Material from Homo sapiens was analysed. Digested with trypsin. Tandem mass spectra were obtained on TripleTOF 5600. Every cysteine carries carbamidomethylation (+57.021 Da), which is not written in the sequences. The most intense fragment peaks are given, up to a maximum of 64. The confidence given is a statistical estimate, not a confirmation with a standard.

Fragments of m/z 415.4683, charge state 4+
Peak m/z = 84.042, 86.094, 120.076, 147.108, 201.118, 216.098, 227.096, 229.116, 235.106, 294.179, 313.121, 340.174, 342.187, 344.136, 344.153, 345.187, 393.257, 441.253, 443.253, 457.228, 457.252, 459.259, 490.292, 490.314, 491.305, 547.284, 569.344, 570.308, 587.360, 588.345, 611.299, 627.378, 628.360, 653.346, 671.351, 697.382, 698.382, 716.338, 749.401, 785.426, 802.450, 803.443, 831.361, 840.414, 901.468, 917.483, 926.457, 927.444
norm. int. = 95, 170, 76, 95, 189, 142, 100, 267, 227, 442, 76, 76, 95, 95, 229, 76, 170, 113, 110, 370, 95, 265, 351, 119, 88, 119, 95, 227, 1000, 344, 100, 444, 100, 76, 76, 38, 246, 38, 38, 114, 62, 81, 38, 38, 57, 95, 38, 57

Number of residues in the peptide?
Its length is 15 residues.

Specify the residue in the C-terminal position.
K = lysine.

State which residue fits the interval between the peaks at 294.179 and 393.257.
Taking the difference yields 99.078, in agreement with valine (V), residue mass 99.068.

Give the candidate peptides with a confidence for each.
LDLDLTADSQPPVFK (almost certain)

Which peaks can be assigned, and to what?
86.09 Imm-L/I | 216.10 SQ internal | 229.12 b2 | 294.18 y2 | 393.26 y3 | 457.23 b4 | 570.31 b5 | 587.36 y5 | 653.35 b6-H2O | 671.35 b6 | 698.38 y6-NH3 | 785.43 y7-NH3 | 802.45 y7 | 917.48 y8 | 926.46 b9-H2O

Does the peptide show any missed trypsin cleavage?
No.